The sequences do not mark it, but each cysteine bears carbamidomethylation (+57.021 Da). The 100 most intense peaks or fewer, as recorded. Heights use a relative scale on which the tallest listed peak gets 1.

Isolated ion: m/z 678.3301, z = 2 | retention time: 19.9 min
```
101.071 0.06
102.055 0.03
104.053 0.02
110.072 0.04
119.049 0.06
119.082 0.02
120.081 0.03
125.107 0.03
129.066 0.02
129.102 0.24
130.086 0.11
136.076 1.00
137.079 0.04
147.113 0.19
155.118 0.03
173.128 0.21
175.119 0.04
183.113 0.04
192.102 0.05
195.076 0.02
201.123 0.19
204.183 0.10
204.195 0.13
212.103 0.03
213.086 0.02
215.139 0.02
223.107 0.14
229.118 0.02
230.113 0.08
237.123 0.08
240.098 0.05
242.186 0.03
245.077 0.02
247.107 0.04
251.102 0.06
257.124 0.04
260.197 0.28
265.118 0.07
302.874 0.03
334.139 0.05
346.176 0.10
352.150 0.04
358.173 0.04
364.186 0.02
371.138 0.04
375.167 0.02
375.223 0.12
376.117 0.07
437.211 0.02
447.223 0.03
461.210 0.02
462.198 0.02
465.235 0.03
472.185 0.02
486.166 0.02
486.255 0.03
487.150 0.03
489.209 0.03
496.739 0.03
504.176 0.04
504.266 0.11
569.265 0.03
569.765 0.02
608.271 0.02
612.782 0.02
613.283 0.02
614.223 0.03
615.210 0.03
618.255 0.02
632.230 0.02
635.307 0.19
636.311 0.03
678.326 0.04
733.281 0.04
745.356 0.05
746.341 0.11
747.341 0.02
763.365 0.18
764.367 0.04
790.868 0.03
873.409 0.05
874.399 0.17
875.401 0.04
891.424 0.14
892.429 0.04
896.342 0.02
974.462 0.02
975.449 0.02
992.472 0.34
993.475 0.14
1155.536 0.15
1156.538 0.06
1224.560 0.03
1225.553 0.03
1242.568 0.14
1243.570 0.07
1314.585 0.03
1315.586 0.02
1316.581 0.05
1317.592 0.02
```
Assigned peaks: 147.113 y1+; 260.197 y2+; 375.223 y3+; 504.266 y4+; 635.307 y5+; 763.365 y6+; 891.424 y7+; 992.472 y8+; 496.739 y8++; 1155.536 y9+; 1242.568 y10+; 201.123 b2+; 364.186 b3+; 465.235 b4+; 129.102 y1-H2O+; 130.086 y1-NH3+; 242.186 y2-H2O+; 486.255 y4-H2O+; 745.356 y6-H2O+; 746.341 y6-NH3+; 873.409 y7-H2O+; 874.399 y7-NH3+; 437.211 y7-H2O++; 974.462 y8-H2O+; 975.449 y8-NH3+; 569.265 y9-H2O++; 1224.560 y10-H2O+; 612.782 y10-H2O++; 183.113 b2-H2O+; 346.176 b3-H2O+; 447.223 b4-H2O+; 173.128 a2+; 678.326 p++; 212.103 internal TQ-H2O; 223.107 internal SY-CO; 229.118 internal DL; 230.113 internal TQ; 237.123 internal YT-CO; 245.077 internal ED; 247.107 internal YT-H2O; 251.102 internal SY; 257.124 internal QQ; 265.118 internal YT; 334.139 internal SYT-H2O; 352.150 internal SYT; 358.173 internal TQQ; 376.117 internal MED; 489.209 internal TQQM; 504.176 internal QMED; 101.071 Q immonium; 102.055 E immonium; 104.053 M immonium; 136.076 Y immonium; 137.079 Y immonium isotope; 569.765 y9-H2O++ isotope; 613.283 y10-H2O++ isotope; 636.311 y5+ isotope; 747.341 y6-NH3+ isotope; 764.367 y6+ isotope; 875.401 y7-NH3+ isotope; 892.429 y7+ isotope; 993.475 y8+ isotope; 1156.538 y9+ isotope; 1225.553 y10-H2O+ isotope; 1243.570 y10+ isotope
Interpretation: LSYTQQMEDLK - 99%
Modified residues: none
Chemical formula: C58H94N14O21S
Theoretical neutral mass: 1354.6439 Da
Explained intensity: 84%
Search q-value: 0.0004
From protein: Myosin-6 (Myh6, Q02566)

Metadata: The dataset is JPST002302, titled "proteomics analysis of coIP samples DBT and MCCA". Sampled organism(s): Mus musculus. Protein digestion was performed with trypsin. The instrument was Q Exactive, and the fragmentation method was HCD.